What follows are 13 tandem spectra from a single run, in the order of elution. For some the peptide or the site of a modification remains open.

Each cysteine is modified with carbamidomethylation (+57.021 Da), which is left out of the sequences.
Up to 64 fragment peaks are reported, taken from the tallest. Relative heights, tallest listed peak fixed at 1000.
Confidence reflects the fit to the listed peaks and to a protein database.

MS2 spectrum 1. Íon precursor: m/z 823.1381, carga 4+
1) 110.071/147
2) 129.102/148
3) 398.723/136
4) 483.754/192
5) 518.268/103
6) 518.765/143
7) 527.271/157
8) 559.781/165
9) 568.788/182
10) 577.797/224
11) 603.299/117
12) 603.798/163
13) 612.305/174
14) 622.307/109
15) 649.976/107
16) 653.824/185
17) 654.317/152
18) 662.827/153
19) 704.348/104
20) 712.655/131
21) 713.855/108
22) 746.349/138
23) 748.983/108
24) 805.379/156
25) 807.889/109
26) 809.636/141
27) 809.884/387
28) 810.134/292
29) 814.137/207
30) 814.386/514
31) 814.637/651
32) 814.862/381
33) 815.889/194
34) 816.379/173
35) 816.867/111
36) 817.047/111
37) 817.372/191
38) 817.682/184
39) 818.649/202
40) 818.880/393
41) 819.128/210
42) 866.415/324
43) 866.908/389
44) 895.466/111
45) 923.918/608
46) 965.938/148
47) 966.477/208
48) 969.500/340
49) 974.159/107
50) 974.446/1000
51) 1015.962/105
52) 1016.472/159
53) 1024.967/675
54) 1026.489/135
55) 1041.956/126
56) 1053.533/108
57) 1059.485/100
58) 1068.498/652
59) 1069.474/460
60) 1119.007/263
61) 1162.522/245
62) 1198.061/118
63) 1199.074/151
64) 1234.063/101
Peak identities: 974.45 is y17²⁺; 1024.97 is y18²⁺; 1068.50 is y19²⁺; 923.92 is y16²⁺; 818.88 is precursor-NH3⁴⁺; 969.50 is y8; 866.42 is y15²⁺; 1119.01 is y20²⁺; 1162.52 is y21²⁺; 577.80 is b11²⁺; 819.13 is precursor-NH3⁴⁺ M+1; 818.65 is precursor-H2O⁴⁺; 815.89 is y14²⁺; 483.75 is b9²⁺; 568.79 is b11-H2O²⁺; 612.31 is b12-H2O²⁺; 1016.47 is y18-NH3²⁺; 527.27 is b10²⁺; 662.83 is b13-H2O²⁺; 129.10 is y1-H2O; 965.94 is y17-NH3²⁺; 110.07 is Imm-H; 518.77 is b10-NH3²⁺; 746.35 is y20³⁺; 712.66 is y19³⁺; 1198.06 is y22²⁺; 895.47 is b8; 622.31 is y10²⁺; 1053.53 is b10; 713.86 is b14-NH3²⁺; 649.98 is y17³⁺; 1015.96 is y18-H2O²⁺; 518.27 is b10-H2O²⁺; 1059.49 is y19-H2O²⁺
Likeliest peptide: ENKHTTIAASTSTTDTSDANHHPTTEHEKK [good]
Formula: C134H213N43O54
Mass error: -0.3 ppm

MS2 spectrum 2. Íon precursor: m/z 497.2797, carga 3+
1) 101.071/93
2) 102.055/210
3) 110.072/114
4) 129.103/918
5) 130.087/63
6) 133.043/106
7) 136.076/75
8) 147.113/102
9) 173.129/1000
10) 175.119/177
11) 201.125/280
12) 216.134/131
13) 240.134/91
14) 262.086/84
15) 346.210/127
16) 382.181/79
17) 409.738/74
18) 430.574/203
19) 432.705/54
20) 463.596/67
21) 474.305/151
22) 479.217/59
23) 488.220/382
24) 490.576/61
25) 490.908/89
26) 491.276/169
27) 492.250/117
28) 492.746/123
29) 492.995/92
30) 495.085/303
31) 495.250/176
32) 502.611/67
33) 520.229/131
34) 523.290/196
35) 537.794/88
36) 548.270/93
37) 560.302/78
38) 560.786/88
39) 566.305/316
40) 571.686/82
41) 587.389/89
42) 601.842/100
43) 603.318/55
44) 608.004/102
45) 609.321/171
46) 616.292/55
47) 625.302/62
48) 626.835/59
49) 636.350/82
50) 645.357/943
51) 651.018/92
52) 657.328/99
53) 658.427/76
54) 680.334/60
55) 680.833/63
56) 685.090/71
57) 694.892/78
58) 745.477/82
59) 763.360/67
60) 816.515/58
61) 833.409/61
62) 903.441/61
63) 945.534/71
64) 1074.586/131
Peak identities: 173.13 is a2; 645.36 is y13²⁺; 129.10 is y1-H2O; 201.13 is b2; 102.06 is Imm-E; 430.57 is y13³⁺; 491.28 is precursor-H2O³⁺; 474.31 is y5; 1074.59 is y11; 346.21 is y4; 147.11 is y1; 601.84 is y12²⁺; 587.39 is y6; 537.79 is y11²⁺; 636.35 is y13-H2O²⁺; 694.89 is y14²⁺; 658.43 is y7; 945.53 is y10; 463.60 is y14³⁺; 130.09 is y1-NH3; 903.44 is b9
Likeliest peptide: TVSKEEASAIKAAGK [firm]
Formula: C63H112N18O23
Mass error: +1.7 ppm

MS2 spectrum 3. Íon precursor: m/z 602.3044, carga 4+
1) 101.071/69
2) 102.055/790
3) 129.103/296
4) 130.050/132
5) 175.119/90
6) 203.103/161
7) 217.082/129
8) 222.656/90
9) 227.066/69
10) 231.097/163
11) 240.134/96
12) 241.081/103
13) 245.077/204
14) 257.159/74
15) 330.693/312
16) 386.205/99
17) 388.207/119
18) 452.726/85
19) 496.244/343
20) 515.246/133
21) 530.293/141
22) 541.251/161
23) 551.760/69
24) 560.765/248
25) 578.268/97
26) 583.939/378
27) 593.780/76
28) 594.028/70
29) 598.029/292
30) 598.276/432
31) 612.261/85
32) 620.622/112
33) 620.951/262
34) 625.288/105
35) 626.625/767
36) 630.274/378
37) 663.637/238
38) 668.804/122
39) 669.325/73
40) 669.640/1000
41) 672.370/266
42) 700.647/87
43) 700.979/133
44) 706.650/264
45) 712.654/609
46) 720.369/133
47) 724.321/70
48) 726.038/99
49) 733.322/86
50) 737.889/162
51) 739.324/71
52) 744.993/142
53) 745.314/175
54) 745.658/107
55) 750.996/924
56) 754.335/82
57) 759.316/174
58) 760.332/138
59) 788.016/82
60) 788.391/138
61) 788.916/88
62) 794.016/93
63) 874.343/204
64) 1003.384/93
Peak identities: 102.06 is Imm-E; 129.10 is y1-H2O; 672.37 is y13²⁺; 231.10 is b2; 737.89 is y14²⁺; 203.10 is a2; 530.29 is y10²⁺; 726.04 is y20³⁺; 578.27 is b16³⁺; 101.07 is Imm-Q
Likeliest peptide: TEEKTNQTMGNIGEKAQAAKEK [good]
Formula: C98H168N30O38S
Mass error: +1.2 ppm
Likely also present: KQEEDEDEEQQRESEESEDSELRR, 5+, precursor 602.66. Ions: 175.12 is y1; 257.16 is b2; 386.21 is b3; 515.25 is b4; 630.27 is b5; 759.32 is b6; 874.34 is b7; 1003.38 is b8

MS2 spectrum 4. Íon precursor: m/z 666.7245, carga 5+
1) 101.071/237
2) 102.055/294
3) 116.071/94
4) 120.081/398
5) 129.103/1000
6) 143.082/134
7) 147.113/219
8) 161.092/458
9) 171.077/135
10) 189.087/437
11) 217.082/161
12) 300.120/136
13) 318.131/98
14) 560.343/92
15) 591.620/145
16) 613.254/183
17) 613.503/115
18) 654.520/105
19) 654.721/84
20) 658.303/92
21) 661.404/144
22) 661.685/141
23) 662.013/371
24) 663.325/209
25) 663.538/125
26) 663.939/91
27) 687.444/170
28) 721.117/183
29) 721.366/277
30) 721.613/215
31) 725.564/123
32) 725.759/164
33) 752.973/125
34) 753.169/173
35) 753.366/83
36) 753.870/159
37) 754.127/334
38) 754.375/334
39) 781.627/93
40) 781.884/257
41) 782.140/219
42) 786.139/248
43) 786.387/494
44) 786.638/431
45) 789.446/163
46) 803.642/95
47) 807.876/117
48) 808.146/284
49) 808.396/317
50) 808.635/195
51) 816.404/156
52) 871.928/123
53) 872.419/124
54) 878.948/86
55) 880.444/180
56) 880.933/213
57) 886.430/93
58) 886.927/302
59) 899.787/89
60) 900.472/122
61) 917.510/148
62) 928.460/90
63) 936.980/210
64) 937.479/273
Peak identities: 129.10 is y1-H2O; 161.09 is a2; 189.09 is b2; 120.08 is Imm-F; 102.06 is Imm-E; 101.07 is Imm-Q; 147.11 is y1; 663.33 is precursor-NH3⁵⁺; 789.45 is y7; 917.51 is y8; 300.12 is b3-H2O; 171.08 is b2-H2O; 900.47 is y8-NH3; 318.13 is b3; 560.34 is y5
Likeliest peptide: TSEMGQSTKESAQSGKDNTQGFLQQTGEKVK [tentative]

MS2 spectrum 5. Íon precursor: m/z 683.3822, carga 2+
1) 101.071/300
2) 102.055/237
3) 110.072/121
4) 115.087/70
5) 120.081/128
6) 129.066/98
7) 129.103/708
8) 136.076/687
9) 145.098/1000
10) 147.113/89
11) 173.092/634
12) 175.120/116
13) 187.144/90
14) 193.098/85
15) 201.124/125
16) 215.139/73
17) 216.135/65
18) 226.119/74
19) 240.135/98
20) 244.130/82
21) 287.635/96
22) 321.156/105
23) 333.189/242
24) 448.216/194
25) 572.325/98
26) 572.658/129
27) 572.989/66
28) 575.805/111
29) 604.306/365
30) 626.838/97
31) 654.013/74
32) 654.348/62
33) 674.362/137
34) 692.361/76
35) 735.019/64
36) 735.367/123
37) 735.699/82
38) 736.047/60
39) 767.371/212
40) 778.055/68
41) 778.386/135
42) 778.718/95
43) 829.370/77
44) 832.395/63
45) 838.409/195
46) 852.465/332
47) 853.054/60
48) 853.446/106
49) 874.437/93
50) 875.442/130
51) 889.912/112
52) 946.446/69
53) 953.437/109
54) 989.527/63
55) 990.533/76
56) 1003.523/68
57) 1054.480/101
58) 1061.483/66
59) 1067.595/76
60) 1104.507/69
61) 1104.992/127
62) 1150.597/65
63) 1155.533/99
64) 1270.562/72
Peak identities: 129.10 is y1-H2O; 136.08 is Imm-Y; 852.47 is y7; 101.07 is Imm-Q; 674.36 is precursor-H2O²⁺; 120.08 is Imm-F; 626.84 is y11²⁺; 147.11 is y1; 1067.60 is y9
Likeliest peptide: LGQSKPIYNAFK [good]
Formula: C64H100N16O17
Mass error: +3.4 ppm

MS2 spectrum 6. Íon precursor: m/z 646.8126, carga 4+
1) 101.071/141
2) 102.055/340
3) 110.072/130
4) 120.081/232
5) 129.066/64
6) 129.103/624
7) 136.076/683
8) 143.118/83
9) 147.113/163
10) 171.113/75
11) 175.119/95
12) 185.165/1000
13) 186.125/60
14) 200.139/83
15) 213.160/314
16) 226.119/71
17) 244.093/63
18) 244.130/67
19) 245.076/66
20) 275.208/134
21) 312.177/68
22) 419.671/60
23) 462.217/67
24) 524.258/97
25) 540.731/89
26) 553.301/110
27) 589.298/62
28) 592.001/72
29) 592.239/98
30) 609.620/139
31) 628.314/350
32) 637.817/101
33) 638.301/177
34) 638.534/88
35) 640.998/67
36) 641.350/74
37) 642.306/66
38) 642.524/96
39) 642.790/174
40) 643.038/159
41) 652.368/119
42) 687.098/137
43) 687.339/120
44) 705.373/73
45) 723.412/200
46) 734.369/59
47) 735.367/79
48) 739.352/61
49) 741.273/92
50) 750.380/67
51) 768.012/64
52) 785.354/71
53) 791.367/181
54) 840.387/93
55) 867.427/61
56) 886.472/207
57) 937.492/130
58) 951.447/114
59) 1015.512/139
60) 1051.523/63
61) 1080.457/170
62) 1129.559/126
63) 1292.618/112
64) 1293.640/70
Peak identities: 185.17 is a2; 136.08 is Imm-Y; 129.10 is y1-H2O; 102.06 is Imm-E; 213.16 is b2; 886.47 is y7; 723.41 is y6; 791.37 is y20³⁺; 638.30 is b12-NH3²⁺; 147.11 is y1; 101.07 is Imm-Q; 1015.51 is y8; 275.21 is y2; 110.07 is Imm-H; 1129.56 is y9; 652.37 is y5; 1292.62 is b12; 553.30 is y4; 143.12 is int. VA-CO; 171.11 is int. VA; 244.13 is int. DK; 642.31 is precursor-H2O⁴⁺; 244.09 is int. QD
Likeliest peptide: LVASDHQDSPLEYNEYAVYDKK [good]
Formula: C115H170N28O40
Mass error: +3.2 ppm

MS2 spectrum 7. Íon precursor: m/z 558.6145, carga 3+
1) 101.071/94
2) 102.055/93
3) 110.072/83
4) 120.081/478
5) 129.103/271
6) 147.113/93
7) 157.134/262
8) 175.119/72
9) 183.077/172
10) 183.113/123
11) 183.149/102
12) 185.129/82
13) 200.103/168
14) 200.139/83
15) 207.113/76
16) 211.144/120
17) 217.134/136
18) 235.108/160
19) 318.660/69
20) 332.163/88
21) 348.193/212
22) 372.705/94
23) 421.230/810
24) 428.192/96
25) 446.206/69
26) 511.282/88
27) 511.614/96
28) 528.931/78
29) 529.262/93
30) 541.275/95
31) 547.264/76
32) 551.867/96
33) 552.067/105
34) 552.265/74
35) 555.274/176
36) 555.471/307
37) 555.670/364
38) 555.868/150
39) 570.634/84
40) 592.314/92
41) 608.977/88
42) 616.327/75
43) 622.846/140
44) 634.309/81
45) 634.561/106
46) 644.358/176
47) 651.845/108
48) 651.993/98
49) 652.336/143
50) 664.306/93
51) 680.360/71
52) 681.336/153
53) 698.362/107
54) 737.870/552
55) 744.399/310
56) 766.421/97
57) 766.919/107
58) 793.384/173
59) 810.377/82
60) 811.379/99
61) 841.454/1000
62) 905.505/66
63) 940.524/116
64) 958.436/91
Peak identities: 737.87 is y13²⁺; 129.10 is y1-H2O; 793.38 is y14-NH3²⁺; 183.08 is b2-NH3; 200.10 is b2; 651.85 is y11²⁺; 101.07 is Imm-Q; 147.11 is y1; 616.33 is y10²⁺
Likeliest peptide: AQGDADSALDRLWQK [good]
Formula: C71H112N22O25
Mass error: +2.8 ppm
Likely also present: QVKNNNPFSFLVPPKESQR, 4+, precursor 558.05. Ions: 175.12 is y1; 698.36 is b6; 744.40 is y6; 841.45 is y7; 940.52 is y8

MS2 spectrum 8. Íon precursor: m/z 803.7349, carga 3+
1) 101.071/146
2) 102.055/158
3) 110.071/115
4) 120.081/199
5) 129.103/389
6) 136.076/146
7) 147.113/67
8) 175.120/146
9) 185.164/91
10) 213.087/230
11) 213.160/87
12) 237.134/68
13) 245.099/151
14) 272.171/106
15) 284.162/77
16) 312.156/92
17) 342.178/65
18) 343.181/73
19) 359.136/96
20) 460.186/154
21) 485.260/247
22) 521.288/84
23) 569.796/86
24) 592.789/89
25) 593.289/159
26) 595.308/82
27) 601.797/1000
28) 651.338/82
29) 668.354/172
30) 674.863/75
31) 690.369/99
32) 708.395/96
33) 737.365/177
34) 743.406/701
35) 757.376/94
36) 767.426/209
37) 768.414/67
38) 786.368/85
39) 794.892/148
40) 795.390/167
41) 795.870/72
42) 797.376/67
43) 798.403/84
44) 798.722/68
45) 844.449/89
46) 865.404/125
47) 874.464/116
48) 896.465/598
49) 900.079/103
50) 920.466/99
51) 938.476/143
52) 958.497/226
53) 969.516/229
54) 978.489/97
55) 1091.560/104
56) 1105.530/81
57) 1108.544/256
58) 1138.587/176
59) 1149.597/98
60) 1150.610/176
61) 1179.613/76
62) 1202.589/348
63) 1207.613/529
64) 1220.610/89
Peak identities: 601.80 is y11²⁺; 743.41 is y7; 896.47 is b8; 1207.61 is b11; 1202.59 is y11; 1108.54 is b10; 213.09 is int. PD; 958.50 is y9; 767.43 is b7; 120.08 is Imm-F; 1138.59 is y11-CH4SO; 668.35 is b6; 593.29 is y11-NH3²⁺; 102.06 is Imm-E; 460.19 is int. PM(ox)NT; 101.07 is Imm-Q; 175.12 is y1; 110.07 is Imm-H; 359.14 is int. PM(ox)N; 757.38 is y14²⁺; 312.16 is int. PDV; 844.45 is y8; 592.79 is y11-H2O²⁺; 569.80 is y11-CH4SO²⁺; 521.29 is b5; 595.31 is b11-H2O²⁺; 651.34 is y12²⁺; 1105.53 is y10; 1179.61 is a11; 237.13 is b2
Likeliest peptide: HVVGQFVEPDVPM(ox)NTPGTALER [firm]
Formula: C105H165N29O34S
Mass error: +1.4 ppm

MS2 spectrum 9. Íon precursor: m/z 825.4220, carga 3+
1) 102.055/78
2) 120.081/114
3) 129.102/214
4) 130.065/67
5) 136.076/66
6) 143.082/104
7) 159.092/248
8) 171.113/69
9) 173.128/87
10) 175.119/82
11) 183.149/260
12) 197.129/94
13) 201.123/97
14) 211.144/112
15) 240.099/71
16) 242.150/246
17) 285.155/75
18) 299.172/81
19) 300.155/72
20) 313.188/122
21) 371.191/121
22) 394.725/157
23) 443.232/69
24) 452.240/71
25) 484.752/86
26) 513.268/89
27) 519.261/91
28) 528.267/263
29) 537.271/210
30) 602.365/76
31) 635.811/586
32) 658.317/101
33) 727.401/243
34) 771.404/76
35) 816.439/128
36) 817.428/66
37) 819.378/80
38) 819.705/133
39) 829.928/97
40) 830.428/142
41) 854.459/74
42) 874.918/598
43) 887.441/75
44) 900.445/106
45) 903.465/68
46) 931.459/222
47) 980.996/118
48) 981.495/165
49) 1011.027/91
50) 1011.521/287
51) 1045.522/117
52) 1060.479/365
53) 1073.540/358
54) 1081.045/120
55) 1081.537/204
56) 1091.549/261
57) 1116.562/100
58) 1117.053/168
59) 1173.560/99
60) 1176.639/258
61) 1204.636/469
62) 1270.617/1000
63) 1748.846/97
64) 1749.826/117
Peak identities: 1270.62 is y10; 635.81 is y10²⁺; 1204.64 is b11; 1060.48 is y8; 1073.54 is b10-H2O; 1091.55 is b10; 1176.64 is a11; 129.10 is y1-H2O; 537.27 is b10-H2O²⁺; 816.44 is b7; 120.08 is Imm-F; 900.45 is y7; 658.32 is y5; 1173.56 is y9; 102.06 is Imm-E; 771.40 is y6; 452.24 is b8²⁺; 443.23 is b8-H2O²⁺; 903.47 is b8; 136.08 is Imm-Y
Likeliest peptide: VSVRNPYSTSIPICEINYSFK [good]
Formula: C111H172N28O34S
Mass error: +5.3 ppm

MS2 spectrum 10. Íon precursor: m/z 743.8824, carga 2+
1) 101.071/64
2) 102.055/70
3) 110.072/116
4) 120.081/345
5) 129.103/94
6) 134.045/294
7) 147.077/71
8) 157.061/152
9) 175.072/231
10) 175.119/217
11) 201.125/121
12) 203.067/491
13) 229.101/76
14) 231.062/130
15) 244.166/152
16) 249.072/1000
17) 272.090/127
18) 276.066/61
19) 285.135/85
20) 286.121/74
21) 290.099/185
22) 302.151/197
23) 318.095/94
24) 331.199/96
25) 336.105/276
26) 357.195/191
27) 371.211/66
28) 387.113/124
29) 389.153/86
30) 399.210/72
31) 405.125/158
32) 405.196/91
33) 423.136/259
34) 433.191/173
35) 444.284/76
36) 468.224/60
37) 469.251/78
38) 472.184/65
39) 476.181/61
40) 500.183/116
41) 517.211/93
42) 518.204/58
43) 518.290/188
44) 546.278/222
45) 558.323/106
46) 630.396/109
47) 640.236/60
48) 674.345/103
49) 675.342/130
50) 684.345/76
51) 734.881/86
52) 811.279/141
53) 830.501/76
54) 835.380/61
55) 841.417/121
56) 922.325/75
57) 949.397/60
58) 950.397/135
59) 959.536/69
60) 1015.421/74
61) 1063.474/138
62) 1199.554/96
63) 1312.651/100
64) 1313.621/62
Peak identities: 175.12 is y1; 558.32 is y9²⁺; 1312.65 is b11; 1199.55 is b10; 734.88 is precursor-H2O²⁺; 830.50 is y7; 1015.42 is b8; 102.06 is Imm-E; 959.54 is y8; 101.07 is Imm-Q; 640.24 is b5-NH3
Likeliest peptide: (pyro)-QMERELMNLAIR [good]
Formula: C62H107N19O19S2
Mass error: +4.7 ppm
Likely also present: FGPMIQCDLSSDD, 2+, precursor 742.81. Ions: 134.05 is y1; 249.07 is y2; 302.15 is b3; 336.11 is y3; 423.14 is y4; 433.19 is b4; 546.28 is b5; 811.28 is y7; 949.40 is b8

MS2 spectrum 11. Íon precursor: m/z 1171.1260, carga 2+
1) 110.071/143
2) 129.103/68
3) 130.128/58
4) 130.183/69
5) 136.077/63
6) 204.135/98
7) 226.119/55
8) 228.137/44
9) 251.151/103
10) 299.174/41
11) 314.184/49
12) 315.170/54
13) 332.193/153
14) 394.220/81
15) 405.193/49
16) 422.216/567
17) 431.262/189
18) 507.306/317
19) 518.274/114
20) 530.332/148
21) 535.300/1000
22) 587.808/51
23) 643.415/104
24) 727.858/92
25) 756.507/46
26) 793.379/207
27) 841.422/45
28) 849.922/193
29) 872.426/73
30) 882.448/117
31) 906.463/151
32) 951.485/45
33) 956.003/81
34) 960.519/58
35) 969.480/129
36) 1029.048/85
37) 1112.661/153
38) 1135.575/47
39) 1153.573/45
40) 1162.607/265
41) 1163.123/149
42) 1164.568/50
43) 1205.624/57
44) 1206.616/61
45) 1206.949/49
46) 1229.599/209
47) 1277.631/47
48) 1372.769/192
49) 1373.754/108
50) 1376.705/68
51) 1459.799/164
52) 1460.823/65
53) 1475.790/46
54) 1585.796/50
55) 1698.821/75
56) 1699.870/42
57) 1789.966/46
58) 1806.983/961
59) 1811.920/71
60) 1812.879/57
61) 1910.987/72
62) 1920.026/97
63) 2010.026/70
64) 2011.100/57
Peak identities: 535.30 is b5; 422.22 is b4; 507.31 is a5; 1162.61 is precursor-NH3²⁺; 1229.60 is b11; 793.38 is b14²⁺; 849.92 is b15²⁺; 1372.77 is y12; 431.26 is y4; 1459.80 is y13; 1112.66 is y10; 332.19 is y3; 906.46 is b16²⁺; 530.33 is y5; 110.07 is Imm-H; 969.48 is b9; 882.45 is b8; 518.27 is b5-NH3; 643.42 is y6; 251.15 is int. LH; 204.14 is y2; 1920.03 is y17; 727.86 is b13²⁺; 1029.05 is y18²⁺; 956.00 is b17²⁺; 394.22 is a4; 1698.82 is b15; 1910.99 is b17; 1811.92 is b16; 129.10 is y1-H2O; 136.08 is Imm-Y; 960.52 is y17²⁺; 226.12 is int. PQ; 315.17 is y3-NH3; 314.18 is y3-H2O; 405.19 is b4-NH3; 228.14 is int. VQ
Likeliest peptide: NGLHLPSYSPYPQMIIVVQGK [firm]
Formula: C108H169N27O29S
Mass error: +3.2 ppm

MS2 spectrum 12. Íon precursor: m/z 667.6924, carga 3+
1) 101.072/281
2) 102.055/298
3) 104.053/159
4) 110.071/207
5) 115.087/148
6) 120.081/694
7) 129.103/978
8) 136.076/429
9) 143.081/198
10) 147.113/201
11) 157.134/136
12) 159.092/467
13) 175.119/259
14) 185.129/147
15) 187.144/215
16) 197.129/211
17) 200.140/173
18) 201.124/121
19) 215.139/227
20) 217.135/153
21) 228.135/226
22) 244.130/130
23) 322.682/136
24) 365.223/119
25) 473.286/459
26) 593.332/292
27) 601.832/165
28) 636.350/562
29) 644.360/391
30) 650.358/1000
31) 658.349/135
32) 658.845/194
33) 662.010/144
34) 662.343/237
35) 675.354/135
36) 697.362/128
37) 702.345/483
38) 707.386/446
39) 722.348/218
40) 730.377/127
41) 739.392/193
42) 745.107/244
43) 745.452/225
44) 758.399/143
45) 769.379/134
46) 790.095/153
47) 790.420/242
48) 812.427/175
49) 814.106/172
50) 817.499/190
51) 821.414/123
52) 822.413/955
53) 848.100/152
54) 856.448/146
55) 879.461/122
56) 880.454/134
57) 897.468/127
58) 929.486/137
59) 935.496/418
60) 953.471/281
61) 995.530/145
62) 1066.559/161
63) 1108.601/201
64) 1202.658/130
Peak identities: 650.36 is y12²⁺; 822.41 is y7; 120.08 is Imm-F; 636.35 is y5; 702.35 is b7; 473.29 is y4; 707.39 is y6; 136.08 is Imm-Y; 935.50 is y8; 593.33 is int. PPGIID; 101.07 is Imm-Q; 953.47 is b10; 175.12 is y1; 662.34 is precursor-NH3³⁺ M+1; 197.13 is int. PV; 143.08 is b2; 601.83 is y11²⁺; 1066.56 is b11; 115.09 is a2; 662.01 is precursor-NH3³⁺; 1202.66 is y11; 244.13 is b3; 879.46 is y16²⁺
Likeliest peptide: AATDPVFPPGIIDAYGIQR [good]
Formula: C92H141N23O27
Mass error: +9.3 ppm

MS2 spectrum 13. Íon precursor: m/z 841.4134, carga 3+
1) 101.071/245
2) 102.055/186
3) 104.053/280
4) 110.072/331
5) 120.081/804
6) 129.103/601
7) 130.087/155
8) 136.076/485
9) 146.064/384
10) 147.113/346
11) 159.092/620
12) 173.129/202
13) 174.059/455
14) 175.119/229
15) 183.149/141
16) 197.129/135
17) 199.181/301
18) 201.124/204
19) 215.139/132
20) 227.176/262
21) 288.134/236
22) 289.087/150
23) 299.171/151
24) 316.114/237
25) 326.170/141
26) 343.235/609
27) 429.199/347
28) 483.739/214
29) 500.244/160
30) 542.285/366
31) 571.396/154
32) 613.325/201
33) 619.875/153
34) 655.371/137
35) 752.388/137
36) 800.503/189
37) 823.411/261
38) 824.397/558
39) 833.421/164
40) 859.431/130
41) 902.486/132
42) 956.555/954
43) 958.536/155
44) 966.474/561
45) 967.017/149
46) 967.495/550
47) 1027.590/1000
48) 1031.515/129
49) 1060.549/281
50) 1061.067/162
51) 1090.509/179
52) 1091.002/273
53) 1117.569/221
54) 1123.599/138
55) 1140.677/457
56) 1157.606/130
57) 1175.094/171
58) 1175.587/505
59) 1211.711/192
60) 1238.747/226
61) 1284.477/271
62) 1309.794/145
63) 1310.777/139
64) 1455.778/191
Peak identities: 159.09 is Imm-W; 343.24 is y3; 129.10 is y1-H2O; 174.06 is b1; 146.06 is a1; 147.11 is y1; 110.07 is Imm-H; 104.05 is Imm-M; 1091.00 is b18²⁺ M+1; 1284.48 is b10; 1238.75 is y11; 1117.57 is y19²⁺; 800.50 is y7; 102.06 is Imm-E; 1090.51 is b18²⁺; 1175.09 is y20²⁺; 130.09 is y1-NH3; 619.88 is y11²⁺; 289.09 is b2; 967.02 is y17²⁺; 1309.79 is y12; 326.17 is int. PID; 902.49 is y16²⁺
Likeliest peptide: (ac)-MDDWEDEHIAPIDLTLKDPVK [good]
Formula: C112H172N26O38S
Mass error: +5.4 ppm

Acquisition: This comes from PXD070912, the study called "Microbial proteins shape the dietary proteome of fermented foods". The digesting enzyme was trypsin. Mass spectrometer Orbitrap Exploris 480, fragmentation HCD.